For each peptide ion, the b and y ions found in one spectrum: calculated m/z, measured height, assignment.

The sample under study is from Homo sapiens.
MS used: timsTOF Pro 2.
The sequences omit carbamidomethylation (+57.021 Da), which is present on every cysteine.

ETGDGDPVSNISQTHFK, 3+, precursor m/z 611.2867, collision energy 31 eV
294.181	30	y2
374.193	48	y6²⁺
403.146	68	b4
430.735	49	y7²⁺
431.240	28	y3
487.756	44	y8²⁺
531.272	33	y9²⁺
532.288	55	y4
575.194	67	b6
580.807	53	y10²⁺
629.333	99	y11²⁺
660.346	8	y5
672.247	41	b7
715.357	35	y13²⁺
747.378	72	y6
771.316	40	b8
801.381	45	y15²⁺
851.905	37	y16²⁺
860.462	22	y7
972.391	36	b10
974.505	38	y8
1061.537	100	y9
1257.659	21	y11

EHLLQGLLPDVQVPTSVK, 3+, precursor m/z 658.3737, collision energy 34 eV
267.109	45	b2
339.682	49	b6²⁺
493.277	53	b4
531.314	33	y5
535.298	52	y10²⁺
591.840	42	y11²⁺
621.336	43	b5
630.382	31	y6
678.357	100	b6
758.441	29	y7
791.441	32	b7
857.509	22	y8
904.525	67	b8
972.536	20	y9
1069.589	19	y10
1182.673	7	y11

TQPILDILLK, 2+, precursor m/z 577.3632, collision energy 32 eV
230.114	100	b2
260.197	84	y2
327.166	47	b3
373.281	61	y3
553.334	63	b5
601.392	45	y5
714.476	77	y6
781.445	48	b7
827.560	47	y7
924.613	95	y8

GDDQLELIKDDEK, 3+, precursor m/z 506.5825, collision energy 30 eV
416.141	94	b4
495.261	93	y8²⁺
506.209	54	y4
551.803	96	y9²⁺
615.832	100	y10²⁺
634.304	98	y5
673.346	78	y11²⁺
747.388	56	y6
860.472	53	y7
1102.599	29	y9

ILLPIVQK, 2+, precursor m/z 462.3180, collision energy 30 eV
227.175	100	b2
340.259	51	b3
374.240	71	y3
487.324	73	y4
584.377	62	y5
697.461	82	y6
810.545	45	y7

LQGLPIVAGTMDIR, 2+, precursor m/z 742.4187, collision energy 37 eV
242.150	18	b2
288.203	31	y2
299.171	82	b3
412.255	54	b4
509.308	15	b5
534.270	19	y4
635.318	14	y5
692.340	21	y6
721.461	27	b7
763.377	47	y7
792.498	28	b8
862.445	47	y8
975.529	12	y9
1072.582	100	y10
1185.666	24	y11
1242.688	33	y12

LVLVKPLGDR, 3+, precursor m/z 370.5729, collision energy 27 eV
279.156	26	y5²⁺
449.279	15	y8²⁺
460.251	25	y4
557.304	100	y5
685.399	16	y6
784.468	17	y7
897.552	24	y8

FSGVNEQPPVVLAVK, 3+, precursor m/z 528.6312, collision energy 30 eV
317.218	53	y3
391.198	24	b4
411.776	100	y8²⁺
430.302	49	y4
505.241	56	b5
529.371	69	y5
628.439	69	y6
634.283	34	b6
725.492	74	y7
762.342	55	b7
822.545	64	y8

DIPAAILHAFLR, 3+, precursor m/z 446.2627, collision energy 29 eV
288.203	75	y2
435.271	55	y3
470.790	71	y8²⁺
506.309	79	y4
554.835	100	y10²⁺
643.367	57	y5
756.452	25	y6
940.573	42	y8
1011.610	34	y9

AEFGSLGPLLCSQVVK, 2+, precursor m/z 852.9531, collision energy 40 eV
492.209	99	b5
560.340	91	y5
605.293	52	b6
662.314	35	b7
720.371	54	y6
833.455	86	y7
1043.592	44	y9
1100.613	32	y10
1213.697	100	y11

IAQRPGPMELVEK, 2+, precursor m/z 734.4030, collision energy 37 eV
276.155	67	y2
313.187	78	b3
375.224	82	y3
488.308	45	y4
623.362	100	b6
720.415	41	b7
851.456	44	b8
980.498	62	b9
999.518	75	y9
1093.582	69	b10
1192.651	51	b11
1283.678	42	y11
1321.693	32	b12

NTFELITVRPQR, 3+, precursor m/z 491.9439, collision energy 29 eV
328.204	30	y5²⁺
378.727	42	y6²⁺
435.269	19	y7²⁺
491.811	41	y8²⁺
556.331	59	y4
556.333	56	y9²⁺
629.867	100	y10²⁺
655.400	22	y5
680.391	18	y11²⁺
756.448	29	y6
982.616	9	y8

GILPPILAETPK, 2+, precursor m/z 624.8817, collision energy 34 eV
284.197	39	b3
345.213	12	y3
474.256	20	y4
545.293	100	y5
658.377	48	y6
771.461	19	y7
775.508	20	b8
868.514	22	y8
965.567	35	y9
1078.651	43	y10